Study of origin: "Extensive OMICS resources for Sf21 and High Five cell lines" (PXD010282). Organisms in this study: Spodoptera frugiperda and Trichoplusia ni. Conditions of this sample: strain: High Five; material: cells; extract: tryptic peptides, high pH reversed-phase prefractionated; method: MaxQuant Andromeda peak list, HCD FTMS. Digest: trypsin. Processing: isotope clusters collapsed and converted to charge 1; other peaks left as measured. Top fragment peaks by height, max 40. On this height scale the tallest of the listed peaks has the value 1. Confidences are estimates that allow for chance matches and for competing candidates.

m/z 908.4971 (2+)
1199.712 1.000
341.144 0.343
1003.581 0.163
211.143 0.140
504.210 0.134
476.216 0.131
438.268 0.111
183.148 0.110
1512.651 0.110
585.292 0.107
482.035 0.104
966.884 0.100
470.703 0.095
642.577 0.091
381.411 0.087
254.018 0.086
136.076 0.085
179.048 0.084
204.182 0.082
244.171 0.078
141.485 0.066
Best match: PENYIPVPIIGFSEIK [good, 90%]
Formula: C87H134N18O24 | Calculated monoisotopic mass: 1814.9818 Da | Precursor error: -1.2 ppm | Cleavages seen: 4 of 15 | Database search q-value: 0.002 | Cleavage: one end was not made by the enzyme
Explained peaks:
1003.58: y9
1199.71: y11
341.14: b3
504.21: b4
476.22: a4
183.15: int(IP-CO)
211.14: int(IP)
136.08: imm(Y)